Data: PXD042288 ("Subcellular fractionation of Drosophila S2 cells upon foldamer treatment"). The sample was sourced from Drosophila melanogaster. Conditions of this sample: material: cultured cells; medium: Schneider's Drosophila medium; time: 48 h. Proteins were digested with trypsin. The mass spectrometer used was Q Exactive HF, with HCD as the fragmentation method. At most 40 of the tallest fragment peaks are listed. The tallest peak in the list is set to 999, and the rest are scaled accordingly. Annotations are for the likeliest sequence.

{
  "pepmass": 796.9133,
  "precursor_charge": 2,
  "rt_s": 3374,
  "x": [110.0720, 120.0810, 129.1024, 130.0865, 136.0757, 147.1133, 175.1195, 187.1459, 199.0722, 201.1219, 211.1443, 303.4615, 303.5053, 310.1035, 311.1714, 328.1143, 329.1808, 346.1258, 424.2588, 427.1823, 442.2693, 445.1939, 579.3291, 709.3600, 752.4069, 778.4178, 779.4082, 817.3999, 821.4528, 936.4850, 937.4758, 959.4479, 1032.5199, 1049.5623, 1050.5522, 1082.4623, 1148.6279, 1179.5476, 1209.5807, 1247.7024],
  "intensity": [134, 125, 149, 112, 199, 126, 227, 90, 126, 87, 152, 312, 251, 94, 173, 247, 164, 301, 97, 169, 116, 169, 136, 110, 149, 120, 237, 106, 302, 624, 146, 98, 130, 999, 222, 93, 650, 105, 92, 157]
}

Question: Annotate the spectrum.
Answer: {"175.1195": "y1 +R", "579.3291": "y4 +QIY", "821.4528": "y6 +EI", "936.4850": "y7 +D", "1049.5623": "y8 +L", "1148.6279": "y9 +V", "1247.7024": "y10 +V", "346.1258": "b3 +ESE", "445.1939": "b4 +V", "199.0722": "b2-H2O", "328.1143": "b3-H2O", "427.1823": "b4-H2O", "136.0757": "imm Y"}

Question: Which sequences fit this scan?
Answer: ESEVVLDEIQIYR
Match probability: 99%

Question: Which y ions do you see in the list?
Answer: y1, y4, y6, y7, y8, y9 and y10.

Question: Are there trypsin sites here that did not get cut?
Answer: None.

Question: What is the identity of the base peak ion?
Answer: The peak at m/z 1049.5623 belongs to y8, i.e. the last 8 residues (LDEIQIYR), charge 1+.

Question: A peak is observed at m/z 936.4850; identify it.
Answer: The ion at m/z 936.4850 is y7, corresponding to the last 7 residues (DEIQIYR), charge 1+.